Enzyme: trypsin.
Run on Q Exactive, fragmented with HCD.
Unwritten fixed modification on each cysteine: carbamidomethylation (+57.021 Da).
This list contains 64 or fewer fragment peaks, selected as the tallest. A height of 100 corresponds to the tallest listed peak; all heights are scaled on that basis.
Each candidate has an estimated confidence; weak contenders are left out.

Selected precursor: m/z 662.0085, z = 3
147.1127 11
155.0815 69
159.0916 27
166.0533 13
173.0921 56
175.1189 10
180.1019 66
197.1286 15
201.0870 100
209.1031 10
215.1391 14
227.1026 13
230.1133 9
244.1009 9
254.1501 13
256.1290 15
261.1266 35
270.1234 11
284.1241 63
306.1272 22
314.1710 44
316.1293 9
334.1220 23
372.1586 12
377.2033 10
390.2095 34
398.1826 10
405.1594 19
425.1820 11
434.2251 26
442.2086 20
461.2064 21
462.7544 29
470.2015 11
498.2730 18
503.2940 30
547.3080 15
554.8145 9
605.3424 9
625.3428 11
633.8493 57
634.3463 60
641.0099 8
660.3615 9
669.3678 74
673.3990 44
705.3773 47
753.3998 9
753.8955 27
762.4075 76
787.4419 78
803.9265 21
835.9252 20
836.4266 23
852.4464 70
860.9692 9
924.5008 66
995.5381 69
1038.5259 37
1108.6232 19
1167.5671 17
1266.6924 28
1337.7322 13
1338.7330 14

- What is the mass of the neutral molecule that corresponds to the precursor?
  1983.004 Da, from (m/z − 1.00728) × 3.

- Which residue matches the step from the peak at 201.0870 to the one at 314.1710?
  Between the peaks lies a gap of 113.0840, matching leucine or isoleucine (L/I), for which the residue mass is 113.0841.

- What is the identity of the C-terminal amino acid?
  R = arginine.

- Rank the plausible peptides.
  AEIM(ox)WAGTIAHNGLLGTGR
P(correct): 0.99

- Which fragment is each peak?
    201.0870 b2+
  787.4419 y8+
  762.4075 y15++
  669.3678 y14++
  995.5381 y10+
  924.5008 y9+
  634.3463 y13++ iso1
  633.8493 y13++
  173.0921 a2+
  673.3990 y7+
  314.1710 b3+
  261.1266 int IM(ox)
  390.2095 y4+
  503.2940 y5+
  462.7544 y9++
  1266.6924 y13+
  159.0916 imm. W
  753.8955 y15-NH3++
  334.1220 int M(ox)W
  836.4266 y16++ iso1
  306.1272 int M(ox)W-CO
  803.9265 y16-CH4SO++
  461.2064 b4+
  835.9252 y16++
  1108.6232 y11+
  405.1594 int M(ox)WA
  498.2730 y10++
  197.1286 int TI-H2O
  215.1391 int TI
  1338.7330 y14+ iso1
  1337.7322 y14+
  209.1031 int AH
  175.1189 y1+
  605.3424 y12++
  753.3998 y15-H2O++
  230.1133 int AGT
  554.8145 y11++
  660.3615 y14-H2O++
Likely also present: GPEWFASIGTEK (2+, m/z 661.33): y1+ 147.1127, b2+ 155.0815, b3+ 284.1241, y3+ 377.2033, y4+ 434.2251, b4+ 470.2015, y5+ 547.3080, y7+ 705.3773, y8+ 852.4464, y9+ 1038.5259, y10+ 1167.5671